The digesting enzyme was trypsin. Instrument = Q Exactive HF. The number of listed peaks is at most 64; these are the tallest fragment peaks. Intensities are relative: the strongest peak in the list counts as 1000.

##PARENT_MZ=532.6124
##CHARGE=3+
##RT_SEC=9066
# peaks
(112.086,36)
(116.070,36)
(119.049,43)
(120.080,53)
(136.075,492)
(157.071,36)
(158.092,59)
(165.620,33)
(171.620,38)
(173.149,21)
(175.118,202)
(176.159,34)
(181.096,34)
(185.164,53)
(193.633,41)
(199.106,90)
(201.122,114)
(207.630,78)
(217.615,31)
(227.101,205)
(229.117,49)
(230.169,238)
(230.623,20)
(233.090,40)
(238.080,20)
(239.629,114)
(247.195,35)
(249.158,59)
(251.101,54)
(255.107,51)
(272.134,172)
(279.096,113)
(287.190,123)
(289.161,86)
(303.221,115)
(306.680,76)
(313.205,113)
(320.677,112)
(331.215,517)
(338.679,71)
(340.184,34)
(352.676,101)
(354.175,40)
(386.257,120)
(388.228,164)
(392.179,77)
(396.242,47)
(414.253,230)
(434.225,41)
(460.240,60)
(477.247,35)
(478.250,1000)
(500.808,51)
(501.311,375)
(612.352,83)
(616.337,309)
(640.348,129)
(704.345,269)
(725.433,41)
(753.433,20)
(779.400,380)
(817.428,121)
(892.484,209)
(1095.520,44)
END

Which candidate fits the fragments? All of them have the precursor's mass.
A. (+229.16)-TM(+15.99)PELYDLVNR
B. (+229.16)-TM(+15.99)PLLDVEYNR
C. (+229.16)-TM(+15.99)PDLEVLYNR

(+229.16)-TM(+15.99)PELYDLVNR (A). Per candidate, the matched b and y ions number 12 for A, 4 for B and 4 for C.

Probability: 99%
Fragment assignments:
ion	m/z
imm. R-17	112.086
imm. Y	136.075
y1-17	158.092
y1	175.118
internal PE-28	199.106
internal DL-28	201.122
internal PE	227.101
internal DL	229.117
whole tag	230.169
internal YD-28	251.101
y2-17	272.134
internal YD	279.096
y2	289.161
a1	303.221
b1	331.215
internal PEL	340.184
y3	388.228
internal LYD	392.179
b2-64	414.253
b2-18	460.240
b2	478.250
y4	501.311
y5	616.337
b4-64	640.348
b4	704.345
b5-64	753.433
y6	779.400
b5	817.428
y7	892.484
b7	1095.520